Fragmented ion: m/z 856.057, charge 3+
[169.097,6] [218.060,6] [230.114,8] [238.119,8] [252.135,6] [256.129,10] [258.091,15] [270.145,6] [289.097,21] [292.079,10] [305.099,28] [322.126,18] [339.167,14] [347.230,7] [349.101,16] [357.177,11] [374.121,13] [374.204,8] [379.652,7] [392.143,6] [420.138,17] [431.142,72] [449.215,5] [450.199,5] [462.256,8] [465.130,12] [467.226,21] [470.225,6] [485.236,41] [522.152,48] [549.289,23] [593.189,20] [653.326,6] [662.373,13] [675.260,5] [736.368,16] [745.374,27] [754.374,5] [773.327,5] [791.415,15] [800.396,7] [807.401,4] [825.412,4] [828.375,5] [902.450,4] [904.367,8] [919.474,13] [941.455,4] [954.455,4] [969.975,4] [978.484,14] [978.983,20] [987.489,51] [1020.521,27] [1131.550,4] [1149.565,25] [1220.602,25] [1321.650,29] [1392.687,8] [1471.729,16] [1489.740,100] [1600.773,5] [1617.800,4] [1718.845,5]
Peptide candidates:
* [Acetyl]-MMC[Carbamidomethyl]GAPSATQPATAETQEISDTVK 99%
PTMs: acetylation on the N-terminus and carbamidomethylation on C3; Molecular formula: C104H172N28O41S3; Share of listed intensity explained: 75%; Bonds covered: 18 of 23; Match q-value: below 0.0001; Protein match: Cystatin-B (Cstb, G3IKQ6); Position in protein: 1-24; Species: Cricetulus griseus; Stretches of unproven order: M1-M2, P6-A8, T22-K24
Peak assignments:
[169.097,6][internal AP] [218.060,6][internal C[Carbamidomethyl]G] [230.114,8][internal TQ] [238.119,8][internal APS-H2O] [252.135,6][internal PAT-H2O] [256.129,10][internal APS] [258.091,15][?] [270.145,6][internal PAT] [289.097,21][internal C[Carbamidomethyl]GA] [292.079,10][internal MC[Carbamidomethyl]] [305.099,28][b2] [322.126,18][?] [339.167,14][?] [347.230,7][y3] [349.101,16][internal MC[Carbamidomethyl]G] [357.177,11][internal PSAT] [374.121,13][?] [374.204,8][?] [379.652,7][?] [392.143,6][?] [420.138,17][internal MC[Carbamidomethyl]GA] [431.142,72][?] [449.215,5][?] [450.199,5][?] [462.256,8][y4] [465.130,12][b3] [467.226,21][?] [470.225,6][internal PATAE] [485.236,41][internal PSATQ] [522.152,48][b4] [549.289,23][y5] [593.189,20][b5] [653.326,6][?] [662.373,13][y6] [675.260,5][?] [736.368,16][y14-H2O²⁺] [745.374,27][y14²⁺] [754.374,5][?] [773.327,5][?] [791.415,15][y7] [800.396,7][y15-H2O²⁺] [807.401,4][?] [825.412,4][?] [828.375,5][?] [902.450,4][y8-NH3] [904.367,8][?] [919.474,13][y8] [941.455,4][?] [954.455,4][?] [969.975,4][?] [978.484,14][y19-H2O²⁺] [978.983,20][y19-NH3²⁺] [987.489,51][y19²⁺] [1020.521,27][y9] [1131.550,4][?] [1149.565,25][y10] [1220.602,25][y11] [1321.650,29][y12] [1392.687,8][y13] [1471.729,16][y14-H2O] [1489.740,100][y14] [1600.773,5][y15-NH3] [1617.800,4][y15] [1718.845,5][y16]

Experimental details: The sample was taken from Cricetulus griseus. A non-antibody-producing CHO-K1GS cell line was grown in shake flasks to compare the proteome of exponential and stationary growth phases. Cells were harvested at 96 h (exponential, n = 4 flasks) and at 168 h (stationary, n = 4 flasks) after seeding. Conditions of this sample: strain: CHO-K1GS (non-antibody producing); material: cell pellet; medium: CD FortiCHO with 4 mM L-glutamine; treatment: cycloheximide before harvest; dose: 100 µg/ml for 5 min; time: 96 h (exponential phase). enzyme=trypsin. Instrument: Orbitrap Eclipse (fragmentation by HCD).